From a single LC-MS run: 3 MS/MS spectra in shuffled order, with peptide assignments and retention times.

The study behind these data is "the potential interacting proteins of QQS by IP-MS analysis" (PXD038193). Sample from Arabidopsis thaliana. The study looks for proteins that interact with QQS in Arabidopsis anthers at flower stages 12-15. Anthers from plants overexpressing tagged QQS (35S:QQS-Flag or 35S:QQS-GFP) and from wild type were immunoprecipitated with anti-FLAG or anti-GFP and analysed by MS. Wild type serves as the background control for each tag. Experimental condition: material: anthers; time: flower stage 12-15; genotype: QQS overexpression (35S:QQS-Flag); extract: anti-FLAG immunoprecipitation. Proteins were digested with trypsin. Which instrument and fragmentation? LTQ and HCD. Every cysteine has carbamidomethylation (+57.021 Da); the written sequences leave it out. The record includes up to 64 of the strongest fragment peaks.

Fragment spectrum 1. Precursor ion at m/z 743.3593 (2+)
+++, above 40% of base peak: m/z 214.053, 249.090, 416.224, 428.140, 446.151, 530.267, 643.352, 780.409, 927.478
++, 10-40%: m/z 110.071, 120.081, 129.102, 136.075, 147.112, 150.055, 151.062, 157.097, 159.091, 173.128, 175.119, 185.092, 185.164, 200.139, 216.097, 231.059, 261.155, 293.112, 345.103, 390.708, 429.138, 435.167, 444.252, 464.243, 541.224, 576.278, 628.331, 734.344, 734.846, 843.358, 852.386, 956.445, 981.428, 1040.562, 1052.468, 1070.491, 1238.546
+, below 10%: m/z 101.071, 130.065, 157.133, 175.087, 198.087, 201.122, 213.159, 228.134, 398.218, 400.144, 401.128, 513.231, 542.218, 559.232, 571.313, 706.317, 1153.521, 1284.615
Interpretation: DDNTIFHLNPSGR
Reliability: near certain
Marked peaks: {"H immonium": 110.071, "F immonium": 120.081, "PS-CO internal": 157.097, "y1": 175.119, "PS internal": 185.092, "NT-H2O internal": 198.087, "LN-CO internal": 200.139, "NT internal": 216.097, "LN internal": 228.134, "b2": 231.059, "b3": 345.103, "y7²⁺": 390.708, "y4-H2O": 398.218, "y4": 416.224, "b4-H2O": 428.140, "b4": 446.151, "y8²⁺": 464.243, "y5": 530.267, "b5-H2O": 541.224, "b5": 559.232, "y10²⁺": 571.313, "y11²⁺": 628.331, "y6": 643.352, "parent-H2O²⁺": 734.344, "parent-NH3²⁺": 734.846, "y7": 780.409, "b7": 843.358, "y8": 927.478, "b8": 956.445, "y9": 1040.562, "b9-H2O": 1052.468, "b9": 1070.491}
Eluted at 42.3 min

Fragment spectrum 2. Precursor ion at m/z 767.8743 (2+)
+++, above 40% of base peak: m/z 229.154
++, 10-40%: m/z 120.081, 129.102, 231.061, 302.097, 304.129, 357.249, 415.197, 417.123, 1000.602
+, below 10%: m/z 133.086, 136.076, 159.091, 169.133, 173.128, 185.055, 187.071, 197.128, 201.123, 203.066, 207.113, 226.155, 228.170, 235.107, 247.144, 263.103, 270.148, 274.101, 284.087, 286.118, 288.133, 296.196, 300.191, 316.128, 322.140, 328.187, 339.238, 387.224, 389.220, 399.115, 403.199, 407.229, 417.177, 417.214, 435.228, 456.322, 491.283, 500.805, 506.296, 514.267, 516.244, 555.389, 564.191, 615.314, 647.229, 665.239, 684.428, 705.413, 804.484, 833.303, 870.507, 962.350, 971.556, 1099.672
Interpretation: DDADFTWEVVKPL
Reliability: near certain
Marked peaks: {"F immonium": 120.081, "W immonium": 159.091, "DA internal": 187.071, "a2": 203.066, "KP internal": 226.155, "VK internal": 228.170, "y2": 229.154, "b2": 231.061, "DF-CO internal": 235.107, "DF internal": 263.103, "a3": 274.101, "b3-H2O": 284.087, "TW internal": 288.133, "b3": 302.097, "WE internal": 316.128, "EVV internal": 328.187, "y3-H2O": 339.238, "y3": 357.249, "b4-H2O": 399.115, "WEV internal": 415.197, "b4": 417.123, "TWE internal": 417.177, "y4": 456.322, "WEVV internal": 514.267, "TWEV internal": 516.244, "y5": 555.389, "b5": 564.191, "b6-H2O": 647.229, "b6": 665.239, "y6": 684.428, "b7-H2O": 833.303, "y7": 870.507, "b8-H2O": 962.350, "y8": 971.556}
Eluted at 51.1 min

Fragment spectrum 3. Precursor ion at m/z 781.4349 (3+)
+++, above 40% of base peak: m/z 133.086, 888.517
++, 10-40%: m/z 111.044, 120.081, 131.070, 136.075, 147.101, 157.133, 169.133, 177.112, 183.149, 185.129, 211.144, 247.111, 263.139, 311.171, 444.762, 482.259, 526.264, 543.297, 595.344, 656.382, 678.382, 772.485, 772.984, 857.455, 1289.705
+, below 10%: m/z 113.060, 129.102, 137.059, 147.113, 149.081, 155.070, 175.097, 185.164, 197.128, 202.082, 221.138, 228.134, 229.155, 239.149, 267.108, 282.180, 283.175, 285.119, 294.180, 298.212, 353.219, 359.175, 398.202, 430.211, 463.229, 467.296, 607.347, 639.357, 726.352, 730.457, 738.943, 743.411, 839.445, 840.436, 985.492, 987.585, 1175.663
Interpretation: ALINMISNPVNSTVPIAAEIFK
Reliability: near certain
Marked peaks: {"F immonium": 120.081, "y1-H2O": 129.102, "y1": 147.113, "a2": 157.133, "b2": 185.129, "PIA internal": 282.180, "y2": 294.180, "b3": 298.212, "NPV internal": 311.171, "PIAA internal": 353.219, "INM internal": 359.175, "SNPV internal": 398.202, "y8²⁺": 444.762, "PIAAE internal": 482.259, "b5-NH3": 526.264, "b5": 543.297, "PIAAEI internal": 595.344, "y5": 607.347, "b6-NH3": 639.357, "b6": 656.382, "y6": 678.382, "b7": 743.411, "b8-H2O": 839.445, "b8-NH3": 840.436, "b8": 857.455, "y8": 888.517, "y9": 987.585, "y11": 1175.663, "y12": 1289.705}
Eluted at 55.5 min